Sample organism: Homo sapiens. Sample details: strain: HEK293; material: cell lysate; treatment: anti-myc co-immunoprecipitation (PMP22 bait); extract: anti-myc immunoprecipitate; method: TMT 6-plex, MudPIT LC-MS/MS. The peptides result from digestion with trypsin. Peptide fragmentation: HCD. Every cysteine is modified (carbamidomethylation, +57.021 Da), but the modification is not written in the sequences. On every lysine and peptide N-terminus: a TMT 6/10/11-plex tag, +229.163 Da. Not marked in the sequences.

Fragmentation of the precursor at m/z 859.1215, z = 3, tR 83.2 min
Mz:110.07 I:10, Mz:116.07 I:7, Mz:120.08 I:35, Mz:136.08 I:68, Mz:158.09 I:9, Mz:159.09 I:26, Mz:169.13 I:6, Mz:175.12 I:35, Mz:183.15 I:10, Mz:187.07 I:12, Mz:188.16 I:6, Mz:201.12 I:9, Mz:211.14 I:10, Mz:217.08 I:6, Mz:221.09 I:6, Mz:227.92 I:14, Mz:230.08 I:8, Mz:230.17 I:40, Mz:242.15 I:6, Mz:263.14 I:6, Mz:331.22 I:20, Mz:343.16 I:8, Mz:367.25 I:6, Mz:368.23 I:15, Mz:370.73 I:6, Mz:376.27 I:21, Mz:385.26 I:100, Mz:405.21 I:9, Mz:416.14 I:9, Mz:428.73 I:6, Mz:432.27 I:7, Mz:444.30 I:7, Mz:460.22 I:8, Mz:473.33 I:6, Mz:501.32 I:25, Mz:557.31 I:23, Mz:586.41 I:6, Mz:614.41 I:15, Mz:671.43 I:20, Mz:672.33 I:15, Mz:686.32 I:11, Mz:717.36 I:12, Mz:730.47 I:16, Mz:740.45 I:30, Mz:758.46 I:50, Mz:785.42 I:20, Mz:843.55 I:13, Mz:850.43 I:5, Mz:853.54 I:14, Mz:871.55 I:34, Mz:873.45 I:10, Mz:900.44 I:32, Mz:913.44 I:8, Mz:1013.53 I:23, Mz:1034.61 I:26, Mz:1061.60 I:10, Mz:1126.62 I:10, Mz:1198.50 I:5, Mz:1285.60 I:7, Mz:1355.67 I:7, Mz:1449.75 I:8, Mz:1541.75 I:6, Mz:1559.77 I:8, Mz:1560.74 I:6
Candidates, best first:
1) TLGLGSLYGENDLLDLDGDPLR (0.99)
Modifications: only the fixed ones; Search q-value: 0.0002; Species: Homo sapiens; Observed mass: 2574.343 Da
Annotated peaks:
136.08 → immonium Y
158.09 → y1-NH3
175.12 → y1
183.15 → int PL-CO
187.07 → int GE
201.12 → int SL
211.14 → int PL
221.09 → int YG
230.08 → int ND
230.17 → cleaved tag
331.22 → b1
343.16 → int NDL
367.25 → y3-H2O
368.23 → y3-NH3
385.26 → y3
416.14 → int GEND
444.30 → b2
473.33 → a3
501.32 → b3
557.31 → y5
586.41 → a4
614.41 → b4
671.43 → b5
672.33 → y6
730.47 → a6
740.45 → b6-H2O
758.46 → b6
785.42 → y7
843.55 → a7
853.54 → b7-H2O
871.55 → b7
900.44 → y8
1013.53 → y9
1034.61 → b8
1126.62 → y10
1355.67 → y12
1449.75 → b12
1541.75 → y14